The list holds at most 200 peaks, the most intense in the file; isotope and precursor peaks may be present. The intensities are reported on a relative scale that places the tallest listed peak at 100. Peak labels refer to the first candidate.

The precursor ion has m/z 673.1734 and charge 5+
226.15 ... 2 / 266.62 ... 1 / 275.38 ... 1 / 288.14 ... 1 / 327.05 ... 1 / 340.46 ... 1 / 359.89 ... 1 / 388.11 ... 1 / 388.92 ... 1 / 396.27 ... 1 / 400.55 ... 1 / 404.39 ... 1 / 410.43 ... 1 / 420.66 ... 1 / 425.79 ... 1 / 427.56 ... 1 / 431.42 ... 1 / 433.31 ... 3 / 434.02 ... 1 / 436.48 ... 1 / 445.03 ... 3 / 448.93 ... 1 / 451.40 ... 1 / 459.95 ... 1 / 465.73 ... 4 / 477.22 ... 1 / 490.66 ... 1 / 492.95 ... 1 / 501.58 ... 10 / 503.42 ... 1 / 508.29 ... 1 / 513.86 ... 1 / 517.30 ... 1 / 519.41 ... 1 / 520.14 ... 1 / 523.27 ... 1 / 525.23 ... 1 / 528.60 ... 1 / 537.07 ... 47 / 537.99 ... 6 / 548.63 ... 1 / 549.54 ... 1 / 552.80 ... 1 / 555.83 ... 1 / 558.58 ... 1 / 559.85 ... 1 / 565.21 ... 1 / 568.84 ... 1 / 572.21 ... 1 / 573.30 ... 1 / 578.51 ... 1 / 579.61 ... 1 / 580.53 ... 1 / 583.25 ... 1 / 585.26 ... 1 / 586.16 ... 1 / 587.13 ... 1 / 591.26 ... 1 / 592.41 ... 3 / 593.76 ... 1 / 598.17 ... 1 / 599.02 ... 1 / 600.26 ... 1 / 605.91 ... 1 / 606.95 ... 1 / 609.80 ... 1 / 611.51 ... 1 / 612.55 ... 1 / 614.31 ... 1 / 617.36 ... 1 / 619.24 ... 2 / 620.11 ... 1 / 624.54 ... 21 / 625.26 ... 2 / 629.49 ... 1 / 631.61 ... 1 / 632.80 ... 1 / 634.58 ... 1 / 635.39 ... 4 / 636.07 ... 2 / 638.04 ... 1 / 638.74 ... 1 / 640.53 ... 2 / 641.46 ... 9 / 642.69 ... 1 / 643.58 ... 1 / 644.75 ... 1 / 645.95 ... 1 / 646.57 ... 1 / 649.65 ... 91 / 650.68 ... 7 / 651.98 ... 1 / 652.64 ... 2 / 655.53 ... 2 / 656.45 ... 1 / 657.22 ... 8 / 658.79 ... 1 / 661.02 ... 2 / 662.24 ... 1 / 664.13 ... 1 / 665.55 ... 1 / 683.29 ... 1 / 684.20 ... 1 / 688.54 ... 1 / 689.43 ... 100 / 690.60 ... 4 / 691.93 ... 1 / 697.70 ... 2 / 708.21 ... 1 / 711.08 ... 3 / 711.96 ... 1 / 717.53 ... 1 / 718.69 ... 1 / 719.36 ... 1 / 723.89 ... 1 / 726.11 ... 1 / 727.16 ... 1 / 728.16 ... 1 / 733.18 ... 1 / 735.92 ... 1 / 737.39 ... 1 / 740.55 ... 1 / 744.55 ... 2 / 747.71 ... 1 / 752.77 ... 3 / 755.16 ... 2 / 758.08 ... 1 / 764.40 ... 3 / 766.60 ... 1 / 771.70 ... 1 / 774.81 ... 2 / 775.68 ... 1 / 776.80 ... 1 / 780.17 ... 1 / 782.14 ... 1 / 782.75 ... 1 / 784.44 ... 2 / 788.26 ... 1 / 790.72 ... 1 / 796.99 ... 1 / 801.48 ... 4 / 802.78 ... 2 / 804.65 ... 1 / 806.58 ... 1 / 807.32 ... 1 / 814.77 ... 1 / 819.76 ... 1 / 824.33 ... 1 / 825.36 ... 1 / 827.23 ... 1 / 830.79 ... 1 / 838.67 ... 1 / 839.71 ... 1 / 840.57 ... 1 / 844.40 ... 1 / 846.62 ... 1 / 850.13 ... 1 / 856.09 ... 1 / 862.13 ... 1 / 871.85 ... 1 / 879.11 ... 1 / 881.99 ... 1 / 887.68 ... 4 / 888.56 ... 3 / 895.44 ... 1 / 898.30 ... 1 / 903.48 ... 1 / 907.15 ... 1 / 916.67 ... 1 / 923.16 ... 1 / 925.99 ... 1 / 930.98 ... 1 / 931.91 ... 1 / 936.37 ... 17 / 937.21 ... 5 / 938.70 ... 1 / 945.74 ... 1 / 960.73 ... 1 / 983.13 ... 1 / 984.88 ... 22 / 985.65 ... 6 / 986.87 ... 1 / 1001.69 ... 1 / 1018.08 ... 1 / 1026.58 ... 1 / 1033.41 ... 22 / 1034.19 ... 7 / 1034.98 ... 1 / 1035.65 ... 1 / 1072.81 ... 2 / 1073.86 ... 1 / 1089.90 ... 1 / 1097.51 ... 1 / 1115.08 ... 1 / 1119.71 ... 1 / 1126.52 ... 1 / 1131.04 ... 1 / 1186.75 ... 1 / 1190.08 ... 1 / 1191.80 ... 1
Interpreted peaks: 433.31 is a1, 445.03 is b6++, 501.58 is b7++, 537.07 is b8++, 624.54 is y18+++, 649.65 is b10++, 689.43 is y20+++, 711.08 is y14++, 887.68 is y17++, 936.37 is y18++, 984.88 is y19++, 1033.41 is y20++
What it could be:
  [+304.2071]-RGAEGILAPQPPPPQQHQERPGAAAIGSAR (90%)
PTMs: a TMTpro tag on the N-terminus
Molecular formula: C139[13C]7H238N46[15N]2O43
Precursor error: +6.5 ppm
Intensity explained: 63%
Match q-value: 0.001
Organism: Homo sapiens
Residues whose order the peaks leave open: R1-I6, P9-Q10, P14-Q16, H17-R30

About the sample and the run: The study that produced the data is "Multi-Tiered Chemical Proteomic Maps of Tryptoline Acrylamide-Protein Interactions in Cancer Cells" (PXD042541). Biological source: Homo sapiens. Recorded for this sample: strain: Ramos; material: cells. Enzymatic digestion was performed using trypsin. Precursor fragmentation: CID. Fragment m/z values are accurate only to about 0.5.